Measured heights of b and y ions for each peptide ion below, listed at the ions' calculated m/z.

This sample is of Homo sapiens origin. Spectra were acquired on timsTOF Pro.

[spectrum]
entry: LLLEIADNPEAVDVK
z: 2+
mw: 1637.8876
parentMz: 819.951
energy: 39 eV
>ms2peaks
227.175:60 (b2)
460.277:68 (y4)
469.302:80 (b4)
582.386:66 (b5)
757.409:100 (y7)
768.450:59 (b7)
871.452:45 (y8)
882.493:45 (b8)
986.479:60 (y9)
1057.516:35 (y10)
1170.600:55 (y11)
1299.643:45 (y12)

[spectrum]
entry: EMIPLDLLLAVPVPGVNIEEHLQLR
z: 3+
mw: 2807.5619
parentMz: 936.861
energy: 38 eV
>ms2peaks
261.090:55 (b2)
625.846:57 (y10^2+)
666.405:42 (y5)
702.883:49 (y12^2+)
795.447:25 (y6)
800.944:40 (y14^2+)
812.422:42 (b7)
850.478:36 (y15^2+)
885.997:100 (y16^2+)
924.490:30 (y7)
925.506:49 (b8)
942.539:55 (y17^2+)
999.081:23 (y18^2+)
1037.574:28 (y8)
1055.623:54 (y19^2+)
1109.627:13 (b10)
1113.136:38 (y20^2+)
1151.617:22 (y9)
1169.678:13 (y21^2+)
1208.696:11 (b11)
1218.205:63 (y22^2+)
1274.747:61 (y23^2+)

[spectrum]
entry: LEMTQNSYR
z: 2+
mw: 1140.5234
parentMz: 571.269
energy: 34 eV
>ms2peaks
425.214:100 (y3)
539.257:84 (y4)
667.316:50 (y5)
768.363:58 (y6)
899.404:54 (y7)
1028.447:43 (y8)